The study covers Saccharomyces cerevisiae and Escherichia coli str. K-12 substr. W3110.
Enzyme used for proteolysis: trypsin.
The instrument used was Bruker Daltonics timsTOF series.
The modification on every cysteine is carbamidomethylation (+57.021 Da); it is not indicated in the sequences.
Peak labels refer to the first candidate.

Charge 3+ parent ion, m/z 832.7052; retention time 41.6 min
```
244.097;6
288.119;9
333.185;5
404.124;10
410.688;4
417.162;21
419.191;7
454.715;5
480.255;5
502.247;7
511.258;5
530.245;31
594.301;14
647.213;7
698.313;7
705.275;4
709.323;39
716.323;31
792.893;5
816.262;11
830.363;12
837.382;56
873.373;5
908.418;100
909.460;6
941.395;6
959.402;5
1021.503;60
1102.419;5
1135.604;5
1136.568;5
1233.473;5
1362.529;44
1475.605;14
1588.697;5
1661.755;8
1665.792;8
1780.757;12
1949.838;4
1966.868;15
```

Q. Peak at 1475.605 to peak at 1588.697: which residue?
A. The gap is 113.092, which matches leucine or isoleucine (L/I), residue mass 113.084.

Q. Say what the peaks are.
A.
333.185: y3 +SAR
480.255: y4 +F
594.301: y5 +N
709.323: y6 +D
837.382: y7 +Q
419.191: y7^2
908.418: y8 +A
454.715: y8^2
1021.503: y9 +L
511.258: y9^2
1780.757: y15
1966.868: y16 +W
288.119: b3 +TAD
417.162: b4 +E
530.245: b5 +I
716.323: b6 +W
830.363: b7 +N
959.402: b8 +E
1233.473: b10 +CN
1362.529: b11 +E
1475.605: b12 +L
1588.697: b13 +L
410.688: y7-17^2
502.247: y9-18^2
1949.838: y16-17
698.313: b6-18
941.395: b8-18
1102.419: b9-17
404.124: int. NEC

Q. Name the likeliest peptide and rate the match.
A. TADEIWNECNELLAQDNFSAR (0.99)

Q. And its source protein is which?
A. Uronate isomerase (uxaC, Q8XAI7, Escherichia coli), residues 123 to 143.